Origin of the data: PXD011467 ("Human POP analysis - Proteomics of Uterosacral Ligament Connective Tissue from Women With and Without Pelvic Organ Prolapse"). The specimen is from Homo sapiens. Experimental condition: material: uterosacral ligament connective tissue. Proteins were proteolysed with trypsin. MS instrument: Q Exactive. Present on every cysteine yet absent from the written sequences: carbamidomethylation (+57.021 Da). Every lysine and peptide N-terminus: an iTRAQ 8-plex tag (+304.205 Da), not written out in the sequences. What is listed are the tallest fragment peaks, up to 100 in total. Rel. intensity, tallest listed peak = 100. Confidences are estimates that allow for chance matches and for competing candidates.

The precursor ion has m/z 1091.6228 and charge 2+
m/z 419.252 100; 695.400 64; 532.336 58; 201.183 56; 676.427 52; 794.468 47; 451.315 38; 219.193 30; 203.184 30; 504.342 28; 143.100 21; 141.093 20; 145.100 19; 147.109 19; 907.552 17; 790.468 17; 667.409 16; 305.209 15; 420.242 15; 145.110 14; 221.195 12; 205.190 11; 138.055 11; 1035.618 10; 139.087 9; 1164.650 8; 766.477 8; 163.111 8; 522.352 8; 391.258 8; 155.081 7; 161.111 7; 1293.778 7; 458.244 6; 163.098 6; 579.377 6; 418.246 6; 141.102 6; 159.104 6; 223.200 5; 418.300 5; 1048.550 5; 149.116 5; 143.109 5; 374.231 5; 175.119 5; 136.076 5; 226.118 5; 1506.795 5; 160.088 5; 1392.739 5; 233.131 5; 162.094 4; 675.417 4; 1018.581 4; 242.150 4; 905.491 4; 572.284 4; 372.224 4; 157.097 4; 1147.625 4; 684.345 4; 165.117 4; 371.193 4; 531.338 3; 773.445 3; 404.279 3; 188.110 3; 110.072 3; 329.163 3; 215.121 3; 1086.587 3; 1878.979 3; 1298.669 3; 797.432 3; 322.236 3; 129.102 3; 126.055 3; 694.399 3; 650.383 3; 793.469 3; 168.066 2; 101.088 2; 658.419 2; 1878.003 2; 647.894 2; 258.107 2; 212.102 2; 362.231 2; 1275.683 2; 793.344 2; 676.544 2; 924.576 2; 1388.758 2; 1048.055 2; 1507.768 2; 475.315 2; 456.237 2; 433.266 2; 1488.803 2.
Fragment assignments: y1 451.32; y2 522.35; y3 579.38; y4 676.43; y5 790.47; y6 905.49; y7 1018.58; y8 1147.63; y9 1275.68; y10 1388.76; b1 419.25; b2 532.34; b3 695.40; b4 794.47; b5 907.55; b6 1035.62; b7 1164.65; b10 1506.80; y4-H2O 658.42; y5-NH3 773.45; b10-H2O 1488.80; a1 391.26; a2 504.34; a3 667.41; a4 766.48; PG internal 155.08; NP internal 212.10; PGA internal 226.12; LQ internal 242.15; QE internal 258.11; LQE internal 371.19; imm Y 136.08; cleaved tag 305.21
Proposed sequence: NIYVLQELDNPGAK
Estimated confidence: 99%
PTMs: only the fixed ones
Calculated mass: 2181.2255 Da
Mass error: +2.5 ppm
Source protein: X-ray repair cross-complementing protein 6 (XRCC6, P12956)
Measured neutral mass: 2181.231 Da
Residues whose order the peaks leave open: none